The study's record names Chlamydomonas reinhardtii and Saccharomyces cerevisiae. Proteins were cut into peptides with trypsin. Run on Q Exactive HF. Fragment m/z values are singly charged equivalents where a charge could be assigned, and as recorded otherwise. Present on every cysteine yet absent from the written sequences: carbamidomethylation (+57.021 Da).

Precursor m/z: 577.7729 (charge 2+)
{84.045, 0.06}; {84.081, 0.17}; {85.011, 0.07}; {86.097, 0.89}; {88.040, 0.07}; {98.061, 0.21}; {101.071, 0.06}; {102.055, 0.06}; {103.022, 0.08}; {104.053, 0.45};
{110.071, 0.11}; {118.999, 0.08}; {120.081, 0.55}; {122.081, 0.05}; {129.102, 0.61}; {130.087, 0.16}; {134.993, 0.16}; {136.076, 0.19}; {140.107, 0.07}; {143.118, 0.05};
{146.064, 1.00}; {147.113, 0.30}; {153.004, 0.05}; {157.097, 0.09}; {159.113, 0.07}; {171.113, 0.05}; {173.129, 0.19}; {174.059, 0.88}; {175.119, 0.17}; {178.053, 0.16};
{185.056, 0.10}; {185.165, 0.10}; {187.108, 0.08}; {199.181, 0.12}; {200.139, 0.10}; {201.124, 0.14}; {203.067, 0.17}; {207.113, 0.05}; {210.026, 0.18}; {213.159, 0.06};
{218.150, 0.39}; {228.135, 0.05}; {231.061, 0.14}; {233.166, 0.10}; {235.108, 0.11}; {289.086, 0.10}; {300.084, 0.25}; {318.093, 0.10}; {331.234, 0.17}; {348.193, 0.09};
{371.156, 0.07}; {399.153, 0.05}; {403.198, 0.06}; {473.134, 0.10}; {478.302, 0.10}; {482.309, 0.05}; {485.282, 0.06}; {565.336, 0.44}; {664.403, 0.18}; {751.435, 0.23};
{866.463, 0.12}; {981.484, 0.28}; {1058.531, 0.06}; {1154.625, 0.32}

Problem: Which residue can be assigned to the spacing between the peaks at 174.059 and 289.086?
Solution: Taking the difference yields 115.027, in agreement with aspartate (D), residue mass 115.027.

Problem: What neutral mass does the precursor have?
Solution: A neutral mass of 1153.531 Da follows from (m/z − 1.00728) × 2.

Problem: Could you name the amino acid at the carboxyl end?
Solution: The residue is lysine (K).

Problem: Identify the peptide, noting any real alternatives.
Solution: [+42.0106]-MDDSVSFIAK (confidence 99%)

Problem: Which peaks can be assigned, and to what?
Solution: 84.081 -> immonium K-NH3, 86.097 -> immonium L/I, 88.040 -> immonium D, 104.053 -> immonium M, 120.081 -> immonium F, 129.102 -> y1-H2O, 130.087 -> y1-NH3, 146.064 -> a1, 147.113 -> y1, 159.113 -> int(SV-CO), 174.059 -> b1, 185.056 -> int(DS-H2O), 187.108 -> int(SV), 200.139 -> y2-H2O, 201.124 -> y2-NH3, 203.067 -> int(DS), 207.113 -> int(SF-CO), 218.150 -> y2, 231.061 -> int(DD), 235.108 -> int(SF), 289.086 -> b2, 300.084 -> int(DDS-H2O), 318.093 -> int(DDS), 331.234 -> y3, 348.193 -> int(SFI), 473.134 -> b4-H2O, 478.302 -> y4, 565.336 -> y5, 664.403 -> y6, 751.435 -> y7, 866.463 -> y8, 981.484 -> y9

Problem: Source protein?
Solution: Valine/tyrosine/tryptophan amino-acid permease 1 (TAT1, P38085, Saccharomyces cerevisiae), residues 1 to 10.

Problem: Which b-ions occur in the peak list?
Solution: b1 and b2.

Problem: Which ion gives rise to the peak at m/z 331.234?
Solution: m/z 331.234: y3, the last 3 residues (IAK), charge 1+.

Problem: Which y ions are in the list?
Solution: y1, y2, y3, y4, y5, y6, y7, y8 and y9.